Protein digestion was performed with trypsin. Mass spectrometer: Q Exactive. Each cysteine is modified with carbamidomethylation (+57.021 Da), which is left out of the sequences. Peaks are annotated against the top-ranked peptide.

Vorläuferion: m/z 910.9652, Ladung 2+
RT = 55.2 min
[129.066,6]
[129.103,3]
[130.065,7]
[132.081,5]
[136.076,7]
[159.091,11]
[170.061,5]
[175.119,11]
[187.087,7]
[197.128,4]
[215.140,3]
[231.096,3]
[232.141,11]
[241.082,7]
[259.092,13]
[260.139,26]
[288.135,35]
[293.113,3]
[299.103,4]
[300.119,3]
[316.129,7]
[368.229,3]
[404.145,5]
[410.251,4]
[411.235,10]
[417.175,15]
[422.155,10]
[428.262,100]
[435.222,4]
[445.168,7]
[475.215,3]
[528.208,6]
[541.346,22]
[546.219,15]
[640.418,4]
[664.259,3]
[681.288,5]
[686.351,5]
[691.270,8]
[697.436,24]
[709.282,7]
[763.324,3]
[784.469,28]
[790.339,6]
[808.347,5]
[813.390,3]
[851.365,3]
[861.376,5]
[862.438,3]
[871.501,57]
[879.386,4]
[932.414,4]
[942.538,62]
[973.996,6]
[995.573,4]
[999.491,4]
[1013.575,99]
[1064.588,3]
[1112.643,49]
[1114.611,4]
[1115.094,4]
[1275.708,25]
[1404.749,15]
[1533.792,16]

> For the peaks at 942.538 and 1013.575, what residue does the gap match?
The gap is 71.037, which matches alanine (A), residue mass 71.037.

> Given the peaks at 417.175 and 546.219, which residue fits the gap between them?
The two peaks differ by 129.044; this matches glutamate (E), residue mass 129.043.

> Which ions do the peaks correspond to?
[(136.076, "imm. Y"), (159.091, "imm. W"), (175.119, "y1"), (197.128, "int PV"), (231.096, "int EE-CO"), (232.141, "y2"), (241.082, "int EE-H2O"), (259.092, "int EE"), (260.139, "a2"), (288.135, "b2"), (293.113, "int EY"), (316.129, "int WE"), (404.145, "int EEY-H2O"), (410.251, "y4-H2O"), (411.235, "y4-NH3"), (417.175, "b3"), (422.155, "int EEY"), (428.262, "y4"), (528.208, "b4-H2O"), (541.346, "y5"), (546.219, "b4"), (640.418, "y6"), (681.288, "a5"), (691.270, "b5-H2O"), (697.436, "y7"), (709.282, "b5"), (784.469, "y8"), (790.339, "b6-H2O"), (808.347, "b6"), (861.376, "b7-H2O"), (871.501, "y9"), (879.386, "b7"), (932.414, "b8-H2O"), (942.538, "y10"), (995.573, "y11-H2O"), (1013.575, "y11"), (1112.643, "y12"), (1275.708, "y13"), (1404.749, "y14"), (1533.792, "y15")]

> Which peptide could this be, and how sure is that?
TWEEYVAASSGVIPVGR (0.99)